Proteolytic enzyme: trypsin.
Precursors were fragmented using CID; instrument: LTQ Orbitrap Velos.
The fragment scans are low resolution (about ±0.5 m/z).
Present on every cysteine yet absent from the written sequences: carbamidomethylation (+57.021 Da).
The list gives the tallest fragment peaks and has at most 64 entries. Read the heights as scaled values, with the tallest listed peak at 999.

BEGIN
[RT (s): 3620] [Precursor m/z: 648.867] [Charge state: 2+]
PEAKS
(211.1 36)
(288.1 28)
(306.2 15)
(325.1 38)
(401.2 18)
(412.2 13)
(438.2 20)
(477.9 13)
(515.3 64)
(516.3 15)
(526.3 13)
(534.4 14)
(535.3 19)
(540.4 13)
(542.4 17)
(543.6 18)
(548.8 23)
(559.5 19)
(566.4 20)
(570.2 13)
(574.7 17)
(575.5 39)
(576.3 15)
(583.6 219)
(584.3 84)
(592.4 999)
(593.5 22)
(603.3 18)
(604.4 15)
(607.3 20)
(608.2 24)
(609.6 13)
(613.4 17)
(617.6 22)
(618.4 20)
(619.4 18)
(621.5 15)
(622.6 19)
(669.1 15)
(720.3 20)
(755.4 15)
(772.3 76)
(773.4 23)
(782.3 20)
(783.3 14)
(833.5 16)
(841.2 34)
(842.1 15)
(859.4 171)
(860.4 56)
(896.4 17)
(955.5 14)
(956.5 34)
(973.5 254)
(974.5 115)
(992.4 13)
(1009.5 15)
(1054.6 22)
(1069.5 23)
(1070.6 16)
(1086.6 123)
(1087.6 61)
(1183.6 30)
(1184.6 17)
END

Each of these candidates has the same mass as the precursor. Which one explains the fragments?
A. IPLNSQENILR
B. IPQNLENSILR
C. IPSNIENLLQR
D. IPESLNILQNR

A, namely IPLNSQENILR. Matched fragment ions of the b and y series: 15 for A, 10 for B, 7 for C and 6 for D.

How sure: 0.99
Peak labels: 211.1 b2 | 288.1 y2 | 438.2 b4 | 515.3 y4 | 516.3 y4 iso1 | 583.6 y10-H2O++ | 592.4 y10++ | 772.3 y6 | 773.4 y6 iso1 | 859.4 y7 | 860.4 y7 iso1 | 956.5 y8-NH3 | 973.5 y8 | 974.5 y8 iso1 | 1069.5 y9-NH3 | 1070.6 y9-NH3 iso1 | 1086.6 y9 | 1087.6 y9 iso1 | 1183.6 y10 | 1184.6 y10 iso1